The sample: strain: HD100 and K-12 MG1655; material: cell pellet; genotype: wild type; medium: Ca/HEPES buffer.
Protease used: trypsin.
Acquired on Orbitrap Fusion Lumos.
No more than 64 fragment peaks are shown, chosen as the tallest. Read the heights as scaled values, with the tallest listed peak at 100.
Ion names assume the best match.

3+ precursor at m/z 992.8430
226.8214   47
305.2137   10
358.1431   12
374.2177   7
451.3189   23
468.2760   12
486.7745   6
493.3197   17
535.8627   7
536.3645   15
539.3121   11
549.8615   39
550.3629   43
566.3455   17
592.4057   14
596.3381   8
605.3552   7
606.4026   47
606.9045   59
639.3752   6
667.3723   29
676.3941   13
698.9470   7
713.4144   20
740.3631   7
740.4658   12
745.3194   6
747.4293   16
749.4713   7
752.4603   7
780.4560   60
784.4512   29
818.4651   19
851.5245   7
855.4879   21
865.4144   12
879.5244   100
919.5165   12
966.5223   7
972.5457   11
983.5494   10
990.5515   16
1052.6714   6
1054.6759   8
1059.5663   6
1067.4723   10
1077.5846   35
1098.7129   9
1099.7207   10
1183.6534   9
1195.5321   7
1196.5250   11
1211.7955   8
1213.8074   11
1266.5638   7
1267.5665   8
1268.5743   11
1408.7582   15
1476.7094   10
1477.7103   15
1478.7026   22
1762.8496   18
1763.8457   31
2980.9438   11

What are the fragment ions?
b9+ 1077.5846, y4+ 784.4512, y1+ 451.3189, y5+ 855.4879, y3+ 713.4144, b6+ 818.4651, y2+ 566.3455, b8+ 990.5515, b5+ 747.4293, b4+ 676.3941, internal PME 358.1431, b7+ 919.5165, b8-H2O+ 972.5457, y6+ 983.5494, whole tag 305.2137, y8+ 1183.6534, b3+ 605.3552, y6-NH3+ 966.5223, b9-H2O+ 1059.5663

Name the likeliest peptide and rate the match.
(+304.21)-TQAAAATASPMETEESLQAAFDK(+304.21) 0.99

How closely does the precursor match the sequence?
theoretical_mz=992.8420; error=+1.0 ppm.

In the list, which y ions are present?
y1, y2, y3, y4, y5, y6 and y8.

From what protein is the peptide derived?
Cytochrome-c oxidase fixP chain (fixP, Q6MK03), residues 65 to 87.

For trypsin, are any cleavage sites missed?
Zero.